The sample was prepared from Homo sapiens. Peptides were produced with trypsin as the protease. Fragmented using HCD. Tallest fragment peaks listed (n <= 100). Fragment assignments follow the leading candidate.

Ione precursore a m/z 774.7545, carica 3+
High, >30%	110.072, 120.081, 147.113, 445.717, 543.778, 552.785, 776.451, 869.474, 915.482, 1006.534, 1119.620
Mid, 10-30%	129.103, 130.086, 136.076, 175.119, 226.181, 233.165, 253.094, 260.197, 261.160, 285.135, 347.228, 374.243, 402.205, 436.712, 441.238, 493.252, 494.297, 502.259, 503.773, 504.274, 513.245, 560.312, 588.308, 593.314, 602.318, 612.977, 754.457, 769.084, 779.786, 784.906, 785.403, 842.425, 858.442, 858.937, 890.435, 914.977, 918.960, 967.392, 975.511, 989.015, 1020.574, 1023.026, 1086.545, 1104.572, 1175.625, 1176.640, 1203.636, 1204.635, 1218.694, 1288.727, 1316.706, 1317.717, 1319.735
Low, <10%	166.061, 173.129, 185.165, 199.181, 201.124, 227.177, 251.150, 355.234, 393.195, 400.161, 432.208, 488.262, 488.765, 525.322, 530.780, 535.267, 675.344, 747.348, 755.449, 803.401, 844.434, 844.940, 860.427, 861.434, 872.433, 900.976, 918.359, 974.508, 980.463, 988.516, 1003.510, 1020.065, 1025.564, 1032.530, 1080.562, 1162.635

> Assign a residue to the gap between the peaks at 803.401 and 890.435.
Between the peaks lies a gap of 87.034, matching serine (S), for which the residue mass is 87.032.

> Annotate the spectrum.
147.113: y1 +K | 260.197: y2 +L | 347.228: y3 +S | 494.297: y4 +F | 754.457: y6 +FL | 869.474: y7 +D | 1006.534: y8 +H | 503.773: y8 2+ | 1119.620: y9 +I | 560.312: y9 2+ | 1218.694: y10 +V | 1319.735: y11 +T | 441.238: b3 +RFH | 588.308: b4 +F | 675.344: b5 +S | 803.401: b6 +Q | 402.205: b6 2+ | 890.435: b7 +S | 445.717: b7 2+ | 1003.510: b8 +L | 502.259: b8 2+ | 1104.572: b9 +T | 552.785: b9 2+ | 1203.636: b10 +V | 602.318: b10 2+ | 1316.706: b11 +I | 784.906: b13 2+ +HD | 858.442: b14 2+ +F | 914.977: b15 2+ +L | 988.516: b16 2+ +F | 129.103: y1-H2O | 130.086: y1-NH3 | 393.195: b6-H2O 2+ | 872.433: b7-H2O | 436.712: b7-H2O 2+ | 493.252: b8-H2O 2+ | 1086.545: b9-H2O | 543.778: b9-H2O 2+ | 593.314: b10-H2O 2+ | 1023.026: b17-H2O 2+ | 1288.727: a11 | 769.084: p-NH3 3+ | 173.129: int SL-CO | 201.124: int SL | 233.165: int FL-CO | 251.150: int IH | 253.094: int HD | 261.160: int FL | 285.135: int FH | 400.161: int HDF | 513.245: int IHDF | 110.072: immonium H | 120.081: immonium F | 504.274: y8 2+ iso1 | 785.403: b13 2+ iso1 | 858.937: b14 2+ iso1 | 915.482: b15 2+ iso1 | 989.015: b16 2+ iso1 | 1204.635: b10 iso1 | 1317.717: b11 iso1

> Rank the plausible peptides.
RFHFSQSLTVIHDFLFSLK
Probability: 99%
Runners-up: nothing close

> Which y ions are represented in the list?
y1, y2, y3, y4, y6, y7, y8, y9, y10 and y11.

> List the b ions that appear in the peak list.
b3, b4, b5, b6, b7, b8, b9, b10, b11, b13, b14, b15 and b16.

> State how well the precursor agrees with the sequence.
We calculate m/z 774.7513, so the error is +4.1 ppm.

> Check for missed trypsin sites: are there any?
1 found, after R1.